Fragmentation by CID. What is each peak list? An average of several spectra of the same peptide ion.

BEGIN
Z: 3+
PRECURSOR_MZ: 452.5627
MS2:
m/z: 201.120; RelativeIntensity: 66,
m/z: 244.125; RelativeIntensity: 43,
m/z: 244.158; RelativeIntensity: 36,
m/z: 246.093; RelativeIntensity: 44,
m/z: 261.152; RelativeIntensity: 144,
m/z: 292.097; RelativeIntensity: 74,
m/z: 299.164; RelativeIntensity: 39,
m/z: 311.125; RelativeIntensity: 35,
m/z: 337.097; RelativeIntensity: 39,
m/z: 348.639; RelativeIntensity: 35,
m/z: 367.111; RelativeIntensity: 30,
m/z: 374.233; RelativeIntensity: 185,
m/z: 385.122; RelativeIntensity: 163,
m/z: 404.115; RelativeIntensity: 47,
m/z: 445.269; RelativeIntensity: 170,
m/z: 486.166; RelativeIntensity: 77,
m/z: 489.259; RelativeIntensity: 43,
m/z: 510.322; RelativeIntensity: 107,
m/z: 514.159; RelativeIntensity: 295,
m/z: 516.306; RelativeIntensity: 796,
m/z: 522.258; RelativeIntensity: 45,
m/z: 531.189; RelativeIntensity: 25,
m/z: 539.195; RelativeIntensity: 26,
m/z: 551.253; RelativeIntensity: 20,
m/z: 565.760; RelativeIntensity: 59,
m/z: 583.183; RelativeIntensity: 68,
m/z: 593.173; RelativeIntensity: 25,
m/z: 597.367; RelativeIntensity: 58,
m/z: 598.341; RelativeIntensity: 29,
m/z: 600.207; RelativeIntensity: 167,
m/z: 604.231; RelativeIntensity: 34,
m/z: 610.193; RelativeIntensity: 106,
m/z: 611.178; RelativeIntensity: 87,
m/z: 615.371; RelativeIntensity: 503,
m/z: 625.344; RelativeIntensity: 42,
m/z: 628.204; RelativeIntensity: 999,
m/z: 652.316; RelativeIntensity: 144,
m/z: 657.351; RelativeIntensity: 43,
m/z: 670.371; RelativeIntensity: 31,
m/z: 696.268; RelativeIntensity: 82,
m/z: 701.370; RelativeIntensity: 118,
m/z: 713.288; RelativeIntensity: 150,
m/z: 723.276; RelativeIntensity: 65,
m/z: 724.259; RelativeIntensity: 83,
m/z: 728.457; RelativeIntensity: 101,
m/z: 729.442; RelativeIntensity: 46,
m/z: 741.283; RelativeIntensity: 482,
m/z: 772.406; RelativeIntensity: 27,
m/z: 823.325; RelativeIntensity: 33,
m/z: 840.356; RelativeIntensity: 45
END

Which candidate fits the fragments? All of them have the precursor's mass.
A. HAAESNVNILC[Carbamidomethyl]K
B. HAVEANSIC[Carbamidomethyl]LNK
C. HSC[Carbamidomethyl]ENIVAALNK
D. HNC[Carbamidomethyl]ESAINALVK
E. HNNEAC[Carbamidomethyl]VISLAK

The answer is HSC[Carbamidomethyl]ENIVAALNK, option C. Number of matched b and y ions: 0 for A, 2 for B, 11 for C, 2 for D and 0 for E.

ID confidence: almost certain
Assigned peaks: y2 = 261.152, y3 = 374.233, y4 = 445.269, y5 = 516.306, y6 = 615.371, y7 = 728.457, b3 = 385.122, b4 = 514.159, b5 = 628.204, b6 = 741.283, b7 = 840.356, y2-NH3 = 244.125, y6-NH3 = 598.341, b3-H2O = 367.111, b5-H2O = 610.193, b5-NH3 = 611.178, b6-H2O = 723.276, b6-NH3 = 724.259, b7-NH3 = 823.325, a4 = 486.166, a5 = 600.207, a6 = 713.288, int ALN = 299.164, int C[Carbamidomethyl]EN = 404.115